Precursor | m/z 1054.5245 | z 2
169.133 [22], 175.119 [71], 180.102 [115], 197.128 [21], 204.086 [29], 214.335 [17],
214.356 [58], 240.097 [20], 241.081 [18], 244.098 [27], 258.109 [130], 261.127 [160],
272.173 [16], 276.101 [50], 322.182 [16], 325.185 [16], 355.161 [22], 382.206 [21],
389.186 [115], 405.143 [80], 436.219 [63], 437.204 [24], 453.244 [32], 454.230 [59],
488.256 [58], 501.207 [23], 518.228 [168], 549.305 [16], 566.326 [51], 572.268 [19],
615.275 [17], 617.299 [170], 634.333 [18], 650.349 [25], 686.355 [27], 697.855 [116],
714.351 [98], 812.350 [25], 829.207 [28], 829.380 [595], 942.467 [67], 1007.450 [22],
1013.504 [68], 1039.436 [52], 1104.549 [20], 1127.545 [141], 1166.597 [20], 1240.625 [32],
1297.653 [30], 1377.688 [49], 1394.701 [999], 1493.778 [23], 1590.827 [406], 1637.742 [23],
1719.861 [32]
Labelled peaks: {"y(1)": 175.119, "b(2)-CH4SO": 197.128, "int QE-H2O": 240.097, "int QE": 258.109, "b(2)": 261.127, "int M(ox)Q": 276.101, "b(3)-CH4SO": 325.185, "int QEP": 355.161, "int PGIN": 382.206, "b(3)": 389.186, "int M(ox)QE": 405.143, "int PGINA": 453.244, "b(4)-CH4SO": 454.230, "y(4)": 488.256, "b(4)-NH3": 501.207, "b(4)": 518.228, "int PGINAI": 566.326, "b(5)": 615.275, "y(5)": 617.299, "b(6)-CH4SO": 650.349, "a(6)": 686.355, "y(13)++": 697.855, "b(6)": 714.351, "y(7)-NH3": 812.350, "y(7)": 829.380, "y(8)": 942.467, "y(9)": 1013.504, "y(10)": 1127.545, "b(11)": 1166.597, "y(11)": 1240.625, "y(12)": 1297.653, "y(13)-NH3": 1377.688, "y(13)": 1394.701, "y(14)": 1493.778, "y(15)": 1590.827, "y(16)": 1719.861}
Putative peptide: LM(ox)QEPVPGINAIPDEQNAR
Estimated probability: 99%
Mods: oxidation on M2; Monoisotopic mass: 2107.0368 Da; Explained intensity: 87%; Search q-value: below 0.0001; Protein match: UBC core domain-containing protein (DPMN_121112, A0A9D4JQT1); Protein's organism: Dreissena polymorpha

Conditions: Sample species: Dreissena polymorpha. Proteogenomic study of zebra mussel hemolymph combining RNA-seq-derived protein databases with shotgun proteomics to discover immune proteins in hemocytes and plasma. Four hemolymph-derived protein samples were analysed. Proteolysis: trypsin. Acquisition instrument: Q Exactive.